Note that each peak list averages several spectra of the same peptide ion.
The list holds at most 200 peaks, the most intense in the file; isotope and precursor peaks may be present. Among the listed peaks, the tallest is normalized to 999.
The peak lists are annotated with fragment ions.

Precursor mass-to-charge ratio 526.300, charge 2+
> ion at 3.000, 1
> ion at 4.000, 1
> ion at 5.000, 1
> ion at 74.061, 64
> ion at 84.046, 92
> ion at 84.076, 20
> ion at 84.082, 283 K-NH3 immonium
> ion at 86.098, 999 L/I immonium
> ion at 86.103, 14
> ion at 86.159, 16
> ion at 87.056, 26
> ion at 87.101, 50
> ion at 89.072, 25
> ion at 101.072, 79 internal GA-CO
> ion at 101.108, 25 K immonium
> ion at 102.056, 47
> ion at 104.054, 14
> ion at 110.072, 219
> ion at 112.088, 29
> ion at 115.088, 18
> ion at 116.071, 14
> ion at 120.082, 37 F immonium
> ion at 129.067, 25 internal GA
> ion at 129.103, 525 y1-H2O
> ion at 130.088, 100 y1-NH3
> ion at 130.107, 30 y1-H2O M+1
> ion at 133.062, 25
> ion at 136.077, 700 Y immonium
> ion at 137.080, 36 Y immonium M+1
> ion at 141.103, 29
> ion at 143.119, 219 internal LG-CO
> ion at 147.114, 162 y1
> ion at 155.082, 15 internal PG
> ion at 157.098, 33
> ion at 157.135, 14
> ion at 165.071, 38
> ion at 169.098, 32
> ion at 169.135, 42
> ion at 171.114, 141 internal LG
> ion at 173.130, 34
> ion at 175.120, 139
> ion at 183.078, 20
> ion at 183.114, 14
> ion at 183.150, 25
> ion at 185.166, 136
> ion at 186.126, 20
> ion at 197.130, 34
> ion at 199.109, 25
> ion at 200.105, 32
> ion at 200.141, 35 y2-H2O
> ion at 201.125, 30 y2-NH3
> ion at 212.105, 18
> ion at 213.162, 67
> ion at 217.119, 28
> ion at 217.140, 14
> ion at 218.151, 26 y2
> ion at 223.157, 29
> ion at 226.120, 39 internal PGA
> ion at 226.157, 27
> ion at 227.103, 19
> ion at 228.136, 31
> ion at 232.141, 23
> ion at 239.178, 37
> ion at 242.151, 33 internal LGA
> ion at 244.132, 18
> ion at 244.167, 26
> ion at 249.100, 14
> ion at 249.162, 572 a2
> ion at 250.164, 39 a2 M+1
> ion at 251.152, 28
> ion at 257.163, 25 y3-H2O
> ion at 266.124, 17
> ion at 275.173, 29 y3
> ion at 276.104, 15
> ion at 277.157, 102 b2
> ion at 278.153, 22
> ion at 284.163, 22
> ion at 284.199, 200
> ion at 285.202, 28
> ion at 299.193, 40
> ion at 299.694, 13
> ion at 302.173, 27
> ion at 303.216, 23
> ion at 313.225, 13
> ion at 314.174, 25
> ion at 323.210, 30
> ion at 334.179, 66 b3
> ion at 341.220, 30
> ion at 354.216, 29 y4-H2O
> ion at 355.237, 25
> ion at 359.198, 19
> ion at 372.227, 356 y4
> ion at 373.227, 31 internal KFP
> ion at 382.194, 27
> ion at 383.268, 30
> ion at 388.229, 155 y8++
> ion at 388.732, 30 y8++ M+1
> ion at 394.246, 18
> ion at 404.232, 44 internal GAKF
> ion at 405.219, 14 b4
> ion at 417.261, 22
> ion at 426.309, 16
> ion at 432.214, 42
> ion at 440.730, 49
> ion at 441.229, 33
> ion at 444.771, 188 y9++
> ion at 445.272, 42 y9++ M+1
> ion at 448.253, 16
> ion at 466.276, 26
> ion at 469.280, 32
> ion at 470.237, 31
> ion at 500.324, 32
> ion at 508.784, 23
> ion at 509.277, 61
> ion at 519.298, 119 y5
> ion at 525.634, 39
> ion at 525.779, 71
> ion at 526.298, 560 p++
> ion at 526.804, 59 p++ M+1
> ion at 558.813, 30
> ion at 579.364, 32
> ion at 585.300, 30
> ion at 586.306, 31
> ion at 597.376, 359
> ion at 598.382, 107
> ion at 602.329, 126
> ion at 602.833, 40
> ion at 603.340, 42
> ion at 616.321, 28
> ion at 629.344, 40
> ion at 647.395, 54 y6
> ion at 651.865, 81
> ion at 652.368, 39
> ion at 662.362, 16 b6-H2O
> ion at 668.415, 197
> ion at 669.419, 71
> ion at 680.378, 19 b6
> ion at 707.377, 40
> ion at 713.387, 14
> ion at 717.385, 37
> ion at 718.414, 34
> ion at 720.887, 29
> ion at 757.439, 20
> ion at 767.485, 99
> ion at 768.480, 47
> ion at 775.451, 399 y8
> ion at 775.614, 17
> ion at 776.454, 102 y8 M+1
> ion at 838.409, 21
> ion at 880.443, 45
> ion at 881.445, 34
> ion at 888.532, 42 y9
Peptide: YLGAKFPGAK
Reliability: 0.99
Mods: none
Calculated mass: 1050.5862 Da
Organism: Escherichia coli
Order taken from the database: none

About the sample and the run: The material is from Escherichia coli. Tandem mass spectra were obtained by HCD.